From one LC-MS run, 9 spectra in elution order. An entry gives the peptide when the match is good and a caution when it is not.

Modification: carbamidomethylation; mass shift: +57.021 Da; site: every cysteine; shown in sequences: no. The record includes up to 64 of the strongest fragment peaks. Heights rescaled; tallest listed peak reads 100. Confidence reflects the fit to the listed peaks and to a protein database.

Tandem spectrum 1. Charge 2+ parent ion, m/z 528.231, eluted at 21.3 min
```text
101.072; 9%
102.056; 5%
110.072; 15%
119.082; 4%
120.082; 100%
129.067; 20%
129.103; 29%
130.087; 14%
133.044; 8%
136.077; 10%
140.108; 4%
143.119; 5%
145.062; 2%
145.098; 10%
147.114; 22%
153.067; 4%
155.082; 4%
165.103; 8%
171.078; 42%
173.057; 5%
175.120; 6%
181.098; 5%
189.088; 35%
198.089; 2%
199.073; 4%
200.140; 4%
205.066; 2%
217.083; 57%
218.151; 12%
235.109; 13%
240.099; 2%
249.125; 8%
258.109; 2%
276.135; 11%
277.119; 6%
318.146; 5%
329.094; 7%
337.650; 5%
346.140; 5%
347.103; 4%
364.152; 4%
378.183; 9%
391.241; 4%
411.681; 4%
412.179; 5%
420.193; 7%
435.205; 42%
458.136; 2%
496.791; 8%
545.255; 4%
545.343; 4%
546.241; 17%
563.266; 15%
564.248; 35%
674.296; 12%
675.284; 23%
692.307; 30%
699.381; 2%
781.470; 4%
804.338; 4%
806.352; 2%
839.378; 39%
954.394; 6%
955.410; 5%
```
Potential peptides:
1. TDFQ(+0.98)QGCAK (prob. 0.60)
2. TDFQQ(+0.98)GCAK (prob. 0.40)
Ion assignments under the best match:
- 147.114: y1 +K
- 218.151: y2 +A
- 378.183: y3 +C
- 435.205: y4 +G
- 563.266: y5 +Q
- 692.307: y6 +Q(+0.98)
- 839.378: y7 +F
- 420.193: y7++
- 217.083: b2 +TD
- 364.152: b3 +F
- 129.103: y1-H2O
- 130.087: y1-NH3
- 200.140: y2-H2O
- 546.241: y5-NH3
- 675.284: y6-NH3
- 411.681: y7-NH3++
- 199.073: b2-H2O
- 346.140: b3-H2O
- 189.088: a2
- 249.125: int. FQ(+0.98)-CO
- 258.109: int. Q(+0.98)Q
- 277.119: int. FQ(+0.98)
- 101.072: imm Q
- 120.082: imm F
- 133.044: imm C(cam)

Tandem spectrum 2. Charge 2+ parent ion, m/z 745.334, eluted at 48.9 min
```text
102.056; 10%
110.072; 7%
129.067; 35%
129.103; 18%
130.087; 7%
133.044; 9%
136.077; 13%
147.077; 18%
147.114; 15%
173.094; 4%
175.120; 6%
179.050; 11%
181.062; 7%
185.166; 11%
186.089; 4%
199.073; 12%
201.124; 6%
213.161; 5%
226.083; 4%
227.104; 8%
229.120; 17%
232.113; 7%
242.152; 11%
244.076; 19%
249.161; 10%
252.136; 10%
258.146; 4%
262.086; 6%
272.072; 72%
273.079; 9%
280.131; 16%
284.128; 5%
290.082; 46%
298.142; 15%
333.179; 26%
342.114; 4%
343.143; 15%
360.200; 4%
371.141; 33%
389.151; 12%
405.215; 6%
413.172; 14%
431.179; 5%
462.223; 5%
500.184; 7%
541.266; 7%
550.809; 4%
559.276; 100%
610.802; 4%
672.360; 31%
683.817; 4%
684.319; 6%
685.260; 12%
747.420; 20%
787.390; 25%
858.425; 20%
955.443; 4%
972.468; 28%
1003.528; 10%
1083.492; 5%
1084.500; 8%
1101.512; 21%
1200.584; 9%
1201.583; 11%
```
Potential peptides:
1. Q(+0.98)CVENADLPEGEK (prob. 0.99)
Formula: C60H96N16O26S
Ion assignments:
- 147.114: y1 +K
- 333.179: y3 +GE
- 462.223: y4 +E
- 559.276: y5 +P
- 672.360: y6 +L
- 787.390: y7 +D
- 858.425: y8 +A
- 972.468: y9 +N
- 1101.512: y10 +E
- 1200.584: y11 +V
- 290.082: b2 +Q(+0.98)C
- 389.151: b3 +V
- 129.103: y1-H2O
- 130.087: y1-NH3
- 258.146: y2-H2O
- 541.266: y5-H2O
- 955.443: y9-NH3
- 1083.492: y10-H2O
- 272.072: b2-H2O
- 371.141: b3-H2O
- 500.184: b4-H2O
- 685.260: b6-H2O
- 102.056: a1
- 262.086: a2
- 186.089: int. NA
- 201.124: int. VE-CO
- 227.104: int. PE
- 229.120: int. VE
- 284.128: int. PEG
- 413.172: int. PEGE
- 133.044: imm C(cam)
- 1201.583: y11 13C

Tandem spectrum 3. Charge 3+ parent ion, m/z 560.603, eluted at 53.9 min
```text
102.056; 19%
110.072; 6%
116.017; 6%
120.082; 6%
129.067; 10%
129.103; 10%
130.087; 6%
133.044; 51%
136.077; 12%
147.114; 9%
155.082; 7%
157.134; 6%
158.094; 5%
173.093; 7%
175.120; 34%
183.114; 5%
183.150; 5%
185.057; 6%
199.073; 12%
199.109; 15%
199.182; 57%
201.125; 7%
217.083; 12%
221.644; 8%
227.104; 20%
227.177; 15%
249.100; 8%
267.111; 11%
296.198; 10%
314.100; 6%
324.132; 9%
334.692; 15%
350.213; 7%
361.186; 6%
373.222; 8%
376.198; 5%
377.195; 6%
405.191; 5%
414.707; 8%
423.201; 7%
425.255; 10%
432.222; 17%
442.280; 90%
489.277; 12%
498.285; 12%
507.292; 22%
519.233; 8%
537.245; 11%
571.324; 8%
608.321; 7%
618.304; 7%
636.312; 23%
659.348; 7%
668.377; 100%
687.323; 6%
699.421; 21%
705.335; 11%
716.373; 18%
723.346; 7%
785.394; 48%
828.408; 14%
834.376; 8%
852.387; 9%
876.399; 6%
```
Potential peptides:
1. EHGVGGVSQ(+0.98)CPEPGLR (prob. 0.99)
Formula: C69H110N22O25S
Ion assignments:
- 175.120: y1 +R
- 442.280: y4 +PGL
- 221.644: y4++
- 571.324: y5 +E
- 668.377: y6 +P
- 334.692: y6++
- 828.408: y7 +C
- 414.707: y7++
- 267.111: b2 +EH
- 324.132: b3 +G
- 423.201: b4 +V
- 537.245: b6 +GG
- 636.312: b7 +V
- 723.346: b8 +S
- 852.387: b9 +Q(+0.98)
- 158.094: y1-NH3
- 425.255: y4-NH3
- 249.100: b2-H2O
- 405.191: b4-H2O
- 519.233: b6-H2O
- 618.304: b7-H2O
- 705.335: b8-H2O
- 834.376: b9-H2O
- 102.056: a1
- 608.321: a7
- 155.082: int. PG
- 199.073: int. SQ(+0.98)-H2O
- 199.109: int. PE-CO
- 217.083: int. SQ(+0.98)
- 227.104: int. PE
- 110.072: imm H
- 133.044: imm C(cam)

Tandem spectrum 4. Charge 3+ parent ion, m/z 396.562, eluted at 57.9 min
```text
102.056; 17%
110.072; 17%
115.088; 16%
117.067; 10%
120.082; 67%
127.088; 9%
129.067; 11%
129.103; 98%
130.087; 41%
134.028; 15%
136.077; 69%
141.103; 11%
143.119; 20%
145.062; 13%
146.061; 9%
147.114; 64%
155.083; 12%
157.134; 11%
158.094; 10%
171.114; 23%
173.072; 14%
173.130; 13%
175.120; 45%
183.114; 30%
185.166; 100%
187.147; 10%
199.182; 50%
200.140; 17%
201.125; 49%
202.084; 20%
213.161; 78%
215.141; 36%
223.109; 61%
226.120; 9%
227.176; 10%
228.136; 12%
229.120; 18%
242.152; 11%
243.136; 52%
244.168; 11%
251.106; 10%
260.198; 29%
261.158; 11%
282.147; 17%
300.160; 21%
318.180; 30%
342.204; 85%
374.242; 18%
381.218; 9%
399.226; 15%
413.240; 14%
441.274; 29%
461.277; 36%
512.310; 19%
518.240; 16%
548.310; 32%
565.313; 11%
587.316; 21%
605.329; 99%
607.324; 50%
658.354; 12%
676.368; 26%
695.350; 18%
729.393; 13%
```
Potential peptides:
1. VIQ(+0.98)VAAGSSNLK (prob. 0.99)
Formula: C51H90N14O18
Ion assignments:
- 147.114: y1 +K
- 260.198: y2 +L
- 374.242: y3 +N
- 461.277: y4 +S
- 548.310: y5 +S
- 605.329: y6 +G
- 676.368: y7 +A
- 213.161: b2 +VI
- 342.204: b3 +Q(+0.98)
- 441.274: b4 +V
- 512.310: b5 +A
- 129.103: y1-H2O
- 130.087: y1-NH3
- 587.316: y6-H2O
- 658.354: y7-H2O
- 729.393: y8-H2O
- 185.166: a2
- 242.152: int. VAA
- 300.160: int. Q(+0.98)VA
- 413.240: int. IQ(+0.98)VA

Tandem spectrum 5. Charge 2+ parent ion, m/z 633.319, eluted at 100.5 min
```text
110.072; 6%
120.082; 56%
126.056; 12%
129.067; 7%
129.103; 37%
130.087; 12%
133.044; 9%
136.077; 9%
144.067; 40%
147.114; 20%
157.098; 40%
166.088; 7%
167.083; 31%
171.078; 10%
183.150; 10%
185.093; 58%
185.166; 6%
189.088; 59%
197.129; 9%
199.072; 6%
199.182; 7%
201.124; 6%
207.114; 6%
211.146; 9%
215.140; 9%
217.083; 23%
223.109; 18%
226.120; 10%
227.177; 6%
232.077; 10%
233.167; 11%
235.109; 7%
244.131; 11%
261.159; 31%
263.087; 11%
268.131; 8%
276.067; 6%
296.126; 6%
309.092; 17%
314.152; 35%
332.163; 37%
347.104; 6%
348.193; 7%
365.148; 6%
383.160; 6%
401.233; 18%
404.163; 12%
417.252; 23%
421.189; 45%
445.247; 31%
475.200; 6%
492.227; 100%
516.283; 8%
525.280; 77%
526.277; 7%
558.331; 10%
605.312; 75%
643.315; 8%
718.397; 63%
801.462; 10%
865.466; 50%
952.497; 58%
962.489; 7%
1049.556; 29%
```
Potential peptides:
1. N(+0.98)TPSFLIACNK (prob. 0.99)
Formula: C55H88N14O18S
Ion assignments:
- 147.114: y1 +K
- 261.159: y2 +N
- 421.189: y3 +C
- 492.227: y4 +A
- 605.312: y5 +I
- 718.397: y6 +L
- 865.466: y7 +F
- 952.497: y8 +S
- 1049.556: y9 +P
- 525.280: y9++
- 217.083: b2 +N(+0.98)T
- 129.103: y1-H2O
- 130.087: y1-NH3
- 244.131: y2-NH3
- 404.163: y3-NH3
- 475.200: y4-NH3
- 199.072: b2-H2O
- 296.126: b3-H2O
- 383.160: b4-H2O
- 643.315: b6-H2O
- 189.088: a2
- 157.098: int. PS-CO
- 167.083: int. PS-H2O
- 185.093: int. PS
- 199.182: int. LI-CO
- 207.114: int. SF-CO
- 227.177: int. LI
- 232.077: int. AC
- 235.109: int. SF
- 314.152: int. PSF-H2O
- 332.163: int. PSF
- 348.193: int. SFL
- 445.247: int. PSFL
- 558.331: int. PSFLI
- 120.082: imm F
- 133.044: imm C(cam)

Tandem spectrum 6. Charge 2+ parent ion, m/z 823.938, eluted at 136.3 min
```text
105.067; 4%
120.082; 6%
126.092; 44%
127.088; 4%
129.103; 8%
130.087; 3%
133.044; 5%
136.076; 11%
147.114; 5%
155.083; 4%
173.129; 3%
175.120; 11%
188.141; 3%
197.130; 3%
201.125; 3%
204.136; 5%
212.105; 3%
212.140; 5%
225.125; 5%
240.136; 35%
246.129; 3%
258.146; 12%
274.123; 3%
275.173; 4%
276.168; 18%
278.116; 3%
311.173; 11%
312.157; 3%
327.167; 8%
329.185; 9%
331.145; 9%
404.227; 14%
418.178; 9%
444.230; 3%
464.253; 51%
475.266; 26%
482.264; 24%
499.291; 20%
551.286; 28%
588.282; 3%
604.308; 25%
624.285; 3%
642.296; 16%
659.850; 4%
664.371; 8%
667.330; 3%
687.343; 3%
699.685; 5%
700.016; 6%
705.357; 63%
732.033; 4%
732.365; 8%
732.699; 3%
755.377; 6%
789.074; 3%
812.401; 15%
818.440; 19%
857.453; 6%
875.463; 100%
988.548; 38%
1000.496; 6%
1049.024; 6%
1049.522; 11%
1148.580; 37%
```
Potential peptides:
1. QISK(+42.01)CLGLTEAQTR (prob. 0.99)
Formula: C68H119N21O24S
Ion assignments:
- 175.120: y1 +R
- 276.168: y2 +T
- 404.227: y3 +Q
- 475.266: y4 +A
- 604.308: y5 +E
- 705.357: y6 +T
- 818.440: y7 +L
- 875.463: y8 +G
- 988.548: y9 +L
- 1148.580: y10 +C
- 659.850: y11++ +K(+42.01)
- 329.185: b3 +QIS
- 499.291: b4 +K(+42.01)
- 687.343: y6-H2O
- 857.453: y8-H2O
- 225.125: b2-NH3
- 311.173: b3-H2O
- 312.157: b3-NH3
- 482.264: b4-NH3
- 642.296: b5-NH3
- 755.377: b6-NH3
- 812.401: b7-NH3
- 173.129: int. IS-CO
- 201.125: int. IS
- 240.136: int. SK(+42.01)-H2O
- 246.129: int. CL-CO
- 258.146: int. SK(+42.01)
- 274.123: int. CL
- 331.145: int. K(+42.01)C
- 418.178: int. SK(+42.01)C
- 444.230: int. K(+42.01)CL
- 126.092: imm K(ac)-NH3
- 133.044: imm C(cam)

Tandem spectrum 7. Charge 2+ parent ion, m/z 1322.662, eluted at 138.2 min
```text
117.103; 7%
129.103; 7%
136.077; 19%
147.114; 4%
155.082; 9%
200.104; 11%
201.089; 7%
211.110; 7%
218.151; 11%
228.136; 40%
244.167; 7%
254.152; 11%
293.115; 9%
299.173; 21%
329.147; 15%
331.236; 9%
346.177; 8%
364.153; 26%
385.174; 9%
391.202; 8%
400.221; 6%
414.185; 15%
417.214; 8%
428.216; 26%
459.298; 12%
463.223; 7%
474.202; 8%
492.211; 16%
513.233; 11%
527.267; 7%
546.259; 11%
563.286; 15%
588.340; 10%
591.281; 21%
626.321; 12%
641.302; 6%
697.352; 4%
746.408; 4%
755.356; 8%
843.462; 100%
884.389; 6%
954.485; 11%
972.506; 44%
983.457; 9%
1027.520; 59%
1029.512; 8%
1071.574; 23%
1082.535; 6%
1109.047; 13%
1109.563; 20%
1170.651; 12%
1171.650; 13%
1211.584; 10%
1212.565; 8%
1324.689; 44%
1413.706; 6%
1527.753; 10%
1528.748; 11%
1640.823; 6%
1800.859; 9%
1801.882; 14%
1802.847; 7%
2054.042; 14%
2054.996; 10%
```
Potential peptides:
1. VQAQ(+0.98)YPGVCINNEVVEPSAEQIAK (prob. 0.99)
Formula: C114H182N30O40S
Ion assignments:
- 147.114: y1 +K
- 218.151: y2 +A
- 331.236: y3 +I
- 459.298: y4 +Q
- 588.340: y5 +E
- 746.408: y7 +SA
- 843.462: y8 +P
- 972.506: y9 +E
- 1071.574: y10 +V
- 1170.651: y11 +V
- 2054.042: y19
- 1027.520: y19++
- 1109.047: y20++ +Y
- 228.136: b2 +VQ
- 299.173: b3 +A
- 428.216: b4 +Q(+0.98)
- 591.281: b5 +Y
- 129.103: y1-H2O
- 211.110: b2-NH3
- 400.221: a4
- 563.286: a5
- 155.082: int. PG
- 200.104: int. QA
- 201.089: int. AQ(+0.98)
- 254.152: int. PGV
- 293.115: int. Q(+0.98)Y
- 329.147: int. QAQ(+0.98)
- 364.153: int. AQ(+0.98)Y
- 385.174: int. EPSA
- 414.185: int. PGVC
- 417.214: int. YPGV
- 492.211: int. QAQ(+0.98)Y
- 513.233: int. PSAEQ
- 527.267: int. PGVCI
- 626.321: int. PSAEQI
- 136.077: imm Y
- 1171.650: y11 13C

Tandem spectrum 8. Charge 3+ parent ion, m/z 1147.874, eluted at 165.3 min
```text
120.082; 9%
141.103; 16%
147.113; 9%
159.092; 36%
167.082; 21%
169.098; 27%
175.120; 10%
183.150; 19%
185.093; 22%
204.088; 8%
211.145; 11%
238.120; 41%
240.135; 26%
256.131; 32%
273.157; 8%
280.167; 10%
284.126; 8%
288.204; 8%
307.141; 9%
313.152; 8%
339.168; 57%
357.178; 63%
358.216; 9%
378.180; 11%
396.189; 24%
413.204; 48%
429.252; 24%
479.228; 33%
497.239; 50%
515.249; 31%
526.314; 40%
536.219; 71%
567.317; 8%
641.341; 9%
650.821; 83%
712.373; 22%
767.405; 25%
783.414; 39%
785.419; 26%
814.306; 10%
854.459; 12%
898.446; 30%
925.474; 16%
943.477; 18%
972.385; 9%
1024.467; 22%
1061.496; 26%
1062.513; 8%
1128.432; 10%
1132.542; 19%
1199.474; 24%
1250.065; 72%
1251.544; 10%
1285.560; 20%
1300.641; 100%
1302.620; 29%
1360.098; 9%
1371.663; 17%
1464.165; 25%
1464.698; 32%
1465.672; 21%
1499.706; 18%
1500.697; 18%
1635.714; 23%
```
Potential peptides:
1. SAPSATPIFAPGEN(+0.98)CSPAWGAAPAAYDAADTHLR (prob. 0.90)
Formula: C151H221N41O50S
Ion assignments:
- 175.120: y1 +R
- 288.204: y2 +L
- 526.314: y4 +TH
- 641.341: y5 +D
- 712.373: y6 +A
- 783.414: y7 +A
- 898.446: y8 +D
- 1061.496: y9 +Y
- 1132.542: y10 +A
- 1300.641: y12 +PA
- 650.821: y12++
- 1371.663: y13 +A
- 1499.706: y15 +GA
- 1250.065: y24++
- 1285.560: y25++ +A
- 1464.165: y28++ +PIF
- 256.131: b3 +SAP
- 515.249: b6 +SAT
- 943.477: b10
- 238.120: b3-H2O
- 396.189: b5-H2O
- 497.239: b6-H2O
- 925.474: b10-H2O
- 141.103: int. AP-CO
- 167.082: int. PS-H2O
- 169.098: int. AP
- 183.150: int. PI-CO
- 185.093: int. PS
- 211.145: int. PI
- 240.135: int. AAP
- 284.126: int. PGE
- 357.178: int. PSAT
- 358.216: int. PIF
- 429.252: int. PIFA
- 567.317: int. PSATPI
- 120.082: imm F
- 159.092: imm W
- 1500.697: y15 13C

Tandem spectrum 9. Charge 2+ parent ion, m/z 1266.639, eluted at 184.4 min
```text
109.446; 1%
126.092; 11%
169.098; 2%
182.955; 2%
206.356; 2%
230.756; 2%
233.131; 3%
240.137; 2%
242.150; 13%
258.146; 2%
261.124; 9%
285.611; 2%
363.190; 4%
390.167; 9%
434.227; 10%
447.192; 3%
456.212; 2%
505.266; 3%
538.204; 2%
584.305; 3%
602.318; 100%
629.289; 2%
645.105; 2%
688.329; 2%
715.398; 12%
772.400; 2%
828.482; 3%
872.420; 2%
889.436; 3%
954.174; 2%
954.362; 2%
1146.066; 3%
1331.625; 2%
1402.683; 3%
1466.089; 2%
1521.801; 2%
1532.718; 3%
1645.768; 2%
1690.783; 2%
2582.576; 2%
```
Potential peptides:
1. (+42.01)-AKPYEGSILEADCDILIPAASEK (prob. 0.85)
Formula: C111H178N26O39S
Ion assignments:
- 363.190: y3 +SEK
- 434.227: y4 +A
- 505.266: y5 +A
- 602.318: y6 +P
- 715.398: y7 +I
- 828.482: y8 +L
- 1331.625: y12
- 1402.683: y13 +A
- 1146.066: y21++
- 242.150: b2 +(+42.01)-AK
- 688.329: b6
- 258.146: y2-H2O
- 584.305: y6-H2O
- 169.098: int. PA
- 233.131: int. PY-CO
- 240.137: int. PAA
- 261.124: int. PY
- 390.167: int. PYE
- 456.212: int. PAASE

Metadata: The sample under study is from Homo sapiens. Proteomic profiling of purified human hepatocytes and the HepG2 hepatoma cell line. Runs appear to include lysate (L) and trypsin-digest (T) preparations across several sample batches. Sample conditions: method: Q Exactive, LC-MS/MS. The digesting enzyme was trypsin. The spectra were recorded with HCD fragmentation.